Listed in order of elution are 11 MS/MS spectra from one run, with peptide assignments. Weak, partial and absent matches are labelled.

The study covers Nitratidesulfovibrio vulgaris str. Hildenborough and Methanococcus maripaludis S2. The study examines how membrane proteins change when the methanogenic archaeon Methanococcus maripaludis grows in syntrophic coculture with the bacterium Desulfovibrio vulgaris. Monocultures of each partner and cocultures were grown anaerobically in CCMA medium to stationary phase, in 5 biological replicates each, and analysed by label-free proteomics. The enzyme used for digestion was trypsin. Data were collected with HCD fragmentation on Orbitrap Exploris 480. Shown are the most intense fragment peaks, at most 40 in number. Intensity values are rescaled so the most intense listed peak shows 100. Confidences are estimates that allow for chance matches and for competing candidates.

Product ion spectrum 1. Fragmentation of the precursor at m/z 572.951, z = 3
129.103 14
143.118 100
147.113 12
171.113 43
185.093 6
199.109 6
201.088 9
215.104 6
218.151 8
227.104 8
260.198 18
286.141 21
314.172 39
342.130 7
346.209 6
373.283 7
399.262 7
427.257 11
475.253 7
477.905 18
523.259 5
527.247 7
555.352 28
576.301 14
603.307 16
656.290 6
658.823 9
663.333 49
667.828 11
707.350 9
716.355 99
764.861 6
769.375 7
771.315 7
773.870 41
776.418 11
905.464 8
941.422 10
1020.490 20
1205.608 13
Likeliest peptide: AVDPEGKDEISTEQAK
Est. probability: 0.99
Protein: Pre-heme d1 synthase (DVU_0857, Q72DS2); Taxon: Nitratidesulfovibrio vulgaris
Peak assignments: 147.11: y1+; 218.15: y2+; 346.21: y3+; 475.25: y4+; 576.30: y5+; 663.33: y6+; 776.42: y7+; 905.46: y8+; 1020.49: y9+; 1205.61: y11+; 603.31: y11++; 667.83: y12++; 716.36: y13++; 477.91: y13+++; 773.87: y14++; 171.11: b2+; 286.14: b3+; 941.42: b9+; 129.10: y1-H2O+; 658.82: y12-H2O++; 707.35: y13-H2O++; 764.86: y14-H2O++; 143.12: a2+; 199.11: internal PE-CO; 215.10: internal VD; 227.10: internal PE; 342.13: internal DPE; 527.25: internal PEGKD; 656.29: internal PEGKDE

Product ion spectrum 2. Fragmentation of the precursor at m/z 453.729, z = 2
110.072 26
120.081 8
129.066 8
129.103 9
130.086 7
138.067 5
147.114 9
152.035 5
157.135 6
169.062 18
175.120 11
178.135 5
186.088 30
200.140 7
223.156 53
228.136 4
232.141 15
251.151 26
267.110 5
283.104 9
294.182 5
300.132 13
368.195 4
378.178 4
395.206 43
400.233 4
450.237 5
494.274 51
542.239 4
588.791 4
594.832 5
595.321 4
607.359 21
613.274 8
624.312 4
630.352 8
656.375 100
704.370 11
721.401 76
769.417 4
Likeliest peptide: HEQFAFK
Est. probability: 0.90
Protein: Methyl-accepting chemotaxis protein, putative (DVU_2309, Q729P1); Taxon: Nitratidesulfovibrio vulgaris
Peak assignments: 147.11: y1+; 294.18: y2+; 267.11: b2+; 542.24: b4+; 613.27: b5+; 129.10: y1-H2O+; 130.09: y1-NH3+; 110.07: imm(H); 120.08: imm(F)
Probably co-isolated: GQNLVGYR [z=2] - 175.12: y1+; 186.09: b2+; 300.13: b3+; 395.21: y3+; 494.27: y4+; 607.36: y5+; 721.40: y6+

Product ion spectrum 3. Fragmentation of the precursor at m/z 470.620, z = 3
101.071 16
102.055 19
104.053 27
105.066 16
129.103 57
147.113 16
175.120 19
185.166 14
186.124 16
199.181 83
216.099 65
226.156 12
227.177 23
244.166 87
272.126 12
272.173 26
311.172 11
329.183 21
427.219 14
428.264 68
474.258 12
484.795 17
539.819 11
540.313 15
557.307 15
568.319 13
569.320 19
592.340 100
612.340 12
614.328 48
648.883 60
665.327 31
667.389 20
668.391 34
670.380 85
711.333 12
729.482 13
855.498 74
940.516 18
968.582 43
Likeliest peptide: ILSQIGKPVTEPK
Est. probability: 0.99
Protein: S-adenosylmethionine synthase (mat, P0CW63); Taxon: Methanococcus maripaludis
Peak assignments: 147.11: y1+; 244.17: y2+; 474.26: y4+; 670.38: y6+; 855.50: y8+; 968.58: y9+; 484.80: y9++; 592.34: y11++; 648.88: y12++; 227.18: b2+; 129.10: y1-H2O+; 226.16: y2-H2O+; 539.82: y10-H2O++; 540.31: y10-NH3++; 199.18: a2+; 186.12: internal GK; 216.10: internal SQ; 311.17: internal LSQ-H2O; 329.18: internal LSQ; 427.22: internal PVTE; 101.07: imm(Q); 102.06: imm(E)
Probably co-isolated: IGHVEEMGEGVPR [z=3] - 175.12: y1+; 272.17: y2+; 428.26: y4+; 557.31: y5+; 614.33: y6+; 665.33: b6+

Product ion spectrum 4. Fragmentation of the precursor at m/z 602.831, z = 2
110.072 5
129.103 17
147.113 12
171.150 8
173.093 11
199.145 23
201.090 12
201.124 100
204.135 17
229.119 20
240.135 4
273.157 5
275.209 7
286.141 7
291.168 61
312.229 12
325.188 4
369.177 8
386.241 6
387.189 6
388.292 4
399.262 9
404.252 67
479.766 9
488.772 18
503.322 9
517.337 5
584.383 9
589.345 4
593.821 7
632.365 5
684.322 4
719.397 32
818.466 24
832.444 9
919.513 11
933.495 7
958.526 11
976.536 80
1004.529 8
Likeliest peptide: DIGTVSDEIKK
Est. probability: 0.99
Protein: UPF0210 protein MMP1427 (MMP1427, Q6LXC5); Taxon: Methanococcus maripaludis
Peak assignments: 147.11: y1+; 275.21: y2+; 388.29: y3+; 517.34: y4+; 632.37: y5+; 719.40: y6+; 818.47: y7+; 919.51: y8+; 976.54: y9+; 488.77: y9++; 229.12: b2+; 286.14: b3+; 387.19: b4+; 129.10: y1-H2O+; 958.53: y9-H2O+; 479.77: y9-H2O++; 369.18: b4-H2O+; 201.12: a2+; 593.82: parent-H2O++

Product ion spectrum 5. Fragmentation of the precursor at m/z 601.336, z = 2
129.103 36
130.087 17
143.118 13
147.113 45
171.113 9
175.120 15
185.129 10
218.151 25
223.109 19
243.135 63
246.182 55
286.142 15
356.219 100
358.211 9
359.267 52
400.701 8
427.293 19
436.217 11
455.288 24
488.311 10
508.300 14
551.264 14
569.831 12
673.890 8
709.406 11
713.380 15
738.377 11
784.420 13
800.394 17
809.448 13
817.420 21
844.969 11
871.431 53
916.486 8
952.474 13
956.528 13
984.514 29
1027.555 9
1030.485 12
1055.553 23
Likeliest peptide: ADRDALSAALAK
Est. probability: 0.90
Protein: Elongation factor G (fusA, Q72CI3); Taxon: Nitratidesulfovibrio vulgaris
Peak assignments: 147.11: y1+; 218.15: y2+; 508.30: y10++; 800.39: b8+; 400.70: b8++; 871.43: b9+; 436.22: b9++; 984.51: b10+; 1055.55: b11+; 129.10: y1-H2O+; 130.09: y1-NH3+; 1027.56: a11+
Probably co-isolated: VADMAHQMGLK [z=2] - 171.11: b2+; 286.14: b3+; 713.38: y6+; 784.42: y7+; 1030.49: y9+

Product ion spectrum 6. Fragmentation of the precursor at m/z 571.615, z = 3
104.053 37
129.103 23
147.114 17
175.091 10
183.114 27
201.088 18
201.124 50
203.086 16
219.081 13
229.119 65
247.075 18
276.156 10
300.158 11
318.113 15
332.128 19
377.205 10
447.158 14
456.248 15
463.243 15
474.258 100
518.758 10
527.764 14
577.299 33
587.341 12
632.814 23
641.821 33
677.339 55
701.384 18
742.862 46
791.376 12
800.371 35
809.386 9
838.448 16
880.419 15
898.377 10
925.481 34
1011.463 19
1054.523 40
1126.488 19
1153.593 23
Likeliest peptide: LDMAEVESHNIPTEK
Est. probability: 0.99
Protein: Phosphoenolpyruvate synthase (DVU_1833, Q72B07); Taxon: Nitratidesulfovibrio vulgaris
Peak assignments: 147.11: y1+; 276.16: y2+; 377.21: y3+; 474.26: y4+; 587.34: y5+; 701.38: y6+; 838.45: y7+; 925.48: y8+; 463.24: y8++; 1054.52: y9+; 527.76: y9++; 1153.59: y10+; 577.30: y10++; 641.82: y11++; 677.34: y12++; 742.86: y13++; 800.37: y14++; 229.12: b2+; 1126.49: b10+; 129.10: y1-H2O+; 456.25: y4-H2O+; 518.76: y9-H2O++; 632.81: y11-H2O++; 791.38: y14-H2O++; 201.12: a2+; 175.09: internal MA-CO; 201.09: internal AE; 203.09: internal MA; 219.08: internal DM-CO; 247.08: internal DM; 300.16: internal AEV; 318.11: internal DMA; 332.13: internal MAE; 447.16: internal DMAE; 104.05: imm(M)

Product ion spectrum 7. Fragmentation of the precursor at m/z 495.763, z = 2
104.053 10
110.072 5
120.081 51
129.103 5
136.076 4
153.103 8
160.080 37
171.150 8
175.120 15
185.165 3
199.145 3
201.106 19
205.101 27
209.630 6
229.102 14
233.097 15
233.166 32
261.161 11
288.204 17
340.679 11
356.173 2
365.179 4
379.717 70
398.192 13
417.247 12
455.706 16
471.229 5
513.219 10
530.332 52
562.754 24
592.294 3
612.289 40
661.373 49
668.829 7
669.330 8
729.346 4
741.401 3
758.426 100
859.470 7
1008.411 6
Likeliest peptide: MTPMIEIR
Est. probability: 0.99
Protein: Glutamine ABC transporter, ATP-binding protein (DVU_0105, Q72FV8); Taxon: Nitratidesulfovibrio vulgaris
Peak assignments: 175.12: y1+; 288.20: y2+; 417.25: y3+; 530.33: y4+; 661.37: y5+; 758.43: y6+; 379.72: y6++; 859.47: y7+; 233.10: b2+; 741.40: y6-NH3+; 205.10: a2+; 201.11: internal PM-CO; 229.10: internal PM; 471.23: internal PMIE; 104.05: imm(M)

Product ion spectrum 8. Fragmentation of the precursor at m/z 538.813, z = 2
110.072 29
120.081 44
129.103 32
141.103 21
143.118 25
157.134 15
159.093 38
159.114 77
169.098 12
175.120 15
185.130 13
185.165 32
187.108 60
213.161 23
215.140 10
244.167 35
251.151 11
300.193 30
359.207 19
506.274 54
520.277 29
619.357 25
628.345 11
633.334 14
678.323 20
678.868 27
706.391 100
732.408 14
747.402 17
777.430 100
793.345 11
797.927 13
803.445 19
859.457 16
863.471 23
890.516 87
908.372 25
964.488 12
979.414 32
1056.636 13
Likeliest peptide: SVLASIFSPR
Est. probability: 0.99
Protein: Phosphoenolpyruvate synthase (DVU_0152, Q72FR1); Taxon: Nitratidesulfovibrio vulgaris
Peak assignments: 175.12: y1+; 359.21: y3+; 506.27: y4+; 619.36: y5+; 706.39: y6+; 777.43: y7+; 890.52: y8+; 187.11: b2+; 300.19: b3+; 169.10: b2-H2O+; 159.11: a2+; 157.13: internal LA-CO; 185.13: internal LA; 185.17: internal VL-CO; 213.16: internal VL; 120.08: imm(F)

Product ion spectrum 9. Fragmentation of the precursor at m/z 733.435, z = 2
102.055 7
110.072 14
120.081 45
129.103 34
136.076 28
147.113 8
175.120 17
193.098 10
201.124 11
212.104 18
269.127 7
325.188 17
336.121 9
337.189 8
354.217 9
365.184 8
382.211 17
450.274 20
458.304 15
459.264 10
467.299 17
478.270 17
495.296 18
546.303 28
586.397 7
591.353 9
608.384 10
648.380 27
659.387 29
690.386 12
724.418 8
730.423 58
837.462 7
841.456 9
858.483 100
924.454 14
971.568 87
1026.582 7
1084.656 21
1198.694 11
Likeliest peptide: LGPNLLQALSGQVR
Est. probability: 0.99
Protein: ABC transporter, permease protein (DVU_2437, Q729B4); Taxon: Nitratidesulfovibrio vulgaris
Peak assignments: 175.12: y1+; 546.30: y5+; 659.39: y6+; 730.42: y7+; 858.48: y8+; 971.57: y9+; 1084.66: y10+; 1198.69: y11+; 648.38: y12++; 382.21: b4+; 495.30: b5+; 608.38: b6+; 841.46: y8-NH3+; 365.18: b4-NH3+; 478.27: b5-NH3+; 591.35: b6-NH3+; 354.22: a4+; 467.30: a5+; 724.42: parent-H2O++; 201.12: internal LS; 212.10: internal PN; 269.13: internal GPN; 325.19: internal PNL

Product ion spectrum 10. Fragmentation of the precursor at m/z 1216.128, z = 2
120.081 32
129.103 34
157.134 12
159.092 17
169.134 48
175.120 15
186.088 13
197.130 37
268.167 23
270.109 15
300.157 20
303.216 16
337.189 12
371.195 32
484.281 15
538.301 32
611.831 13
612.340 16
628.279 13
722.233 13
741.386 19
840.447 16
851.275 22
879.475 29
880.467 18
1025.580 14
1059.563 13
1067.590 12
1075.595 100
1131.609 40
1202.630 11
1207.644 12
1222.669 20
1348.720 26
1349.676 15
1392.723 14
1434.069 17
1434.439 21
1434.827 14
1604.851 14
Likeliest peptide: GIQGWELADLFAAHLEGYAITR
Est. probability: 0.60
Peak assignments: 175.12: y1+; 1059.56: y9+; 1348.72: y12+; 1604.85: b15-H2O+; 120.08: imm(F); 159.09: imm(W)

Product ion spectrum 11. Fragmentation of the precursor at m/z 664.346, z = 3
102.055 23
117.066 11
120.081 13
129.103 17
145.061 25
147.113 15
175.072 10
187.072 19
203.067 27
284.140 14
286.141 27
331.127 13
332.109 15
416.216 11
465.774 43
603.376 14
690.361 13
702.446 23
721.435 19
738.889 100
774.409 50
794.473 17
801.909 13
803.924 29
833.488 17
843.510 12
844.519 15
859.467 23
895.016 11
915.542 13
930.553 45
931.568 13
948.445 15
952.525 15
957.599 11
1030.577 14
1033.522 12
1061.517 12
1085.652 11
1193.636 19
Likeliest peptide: SGEGLAPWYDWLREALK
Est. probability: 0.99
Protein: Hydrogenase accessory protein HypB (hypB, Q729M1); Taxon: Nitratidesulfovibrio vulgaris
Peak assignments: 147.11: y1+; 915.54: y7+; 1030.58: y8+; 1193.64: y9+; 690.36: y10++; 738.89: y11++; 774.41: y12++; 859.47: y14++; 145.06: b2+; 331.13: b4+; 129.10: y1-H2O+; 117.07: a2+; 102.06: imm(E)